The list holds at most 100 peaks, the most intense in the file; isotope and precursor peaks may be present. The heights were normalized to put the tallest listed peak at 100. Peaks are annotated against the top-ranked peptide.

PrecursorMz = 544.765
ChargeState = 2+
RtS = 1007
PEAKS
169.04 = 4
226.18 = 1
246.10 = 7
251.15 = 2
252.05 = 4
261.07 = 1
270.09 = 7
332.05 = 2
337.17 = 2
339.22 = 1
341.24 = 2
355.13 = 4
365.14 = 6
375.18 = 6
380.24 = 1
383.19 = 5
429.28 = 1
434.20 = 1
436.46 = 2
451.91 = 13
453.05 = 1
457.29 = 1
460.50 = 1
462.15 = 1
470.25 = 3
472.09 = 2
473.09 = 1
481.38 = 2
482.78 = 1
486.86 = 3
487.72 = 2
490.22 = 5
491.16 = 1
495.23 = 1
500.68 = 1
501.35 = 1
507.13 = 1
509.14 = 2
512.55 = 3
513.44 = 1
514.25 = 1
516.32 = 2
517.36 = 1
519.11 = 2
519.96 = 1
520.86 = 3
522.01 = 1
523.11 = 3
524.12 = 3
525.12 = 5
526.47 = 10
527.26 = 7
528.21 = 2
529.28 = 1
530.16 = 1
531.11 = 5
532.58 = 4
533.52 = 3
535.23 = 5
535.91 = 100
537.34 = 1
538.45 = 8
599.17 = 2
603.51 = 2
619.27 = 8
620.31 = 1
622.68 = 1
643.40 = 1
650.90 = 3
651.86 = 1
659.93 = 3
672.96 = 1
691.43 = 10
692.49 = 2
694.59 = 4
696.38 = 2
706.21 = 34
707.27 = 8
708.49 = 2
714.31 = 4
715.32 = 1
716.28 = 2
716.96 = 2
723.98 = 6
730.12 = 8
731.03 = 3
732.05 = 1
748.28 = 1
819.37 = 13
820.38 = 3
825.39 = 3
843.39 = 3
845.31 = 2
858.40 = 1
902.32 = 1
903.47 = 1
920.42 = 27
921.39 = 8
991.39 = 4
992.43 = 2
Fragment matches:
246.10 → y2
375.18 → y3
490.22 → y4
619.27 → y5
706.21 → y6
819.37 → y7
920.42 → y8
991.39 → y9
169.04 → b2
270.09 → b3
383.19 → b4
470.25 → b5
714.31 → b7
843.39 → b8
451.91 → y8-H2O++
252.05 → b3-H2O
365.14 → b4-H2O
696.38 → b7-H2O
825.39 → b8-H2O
355.13 → a4
535.91 → precursor-H2O++
491.16 → y4 13C
620.31 → y5 13C
707.27 → y6 13C
715.32 → b7 13C
820.38 → y7 13C
921.39 → y8 13C
992.43 → y9 13C
Match: PATLSEDEAR
Estimated confidence: very high
Mods: none | Elemental formula: C44H73N13O19 | Calculated monoisotopic mass: 1087.5146 Da | Matched intensity: 62% | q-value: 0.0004 | Measured neutral mass: 1087.515 Da | Order not fixed by the main ion series: A9-R10

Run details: Sample conditions: run type: standard; material: synthetic tryptic peptide pool. Mass spectrometer Orbitrap Fusion ETD, fragmentation CID. Fragment m/z values are accurate only to about 0.5. Material: synthetic peptides.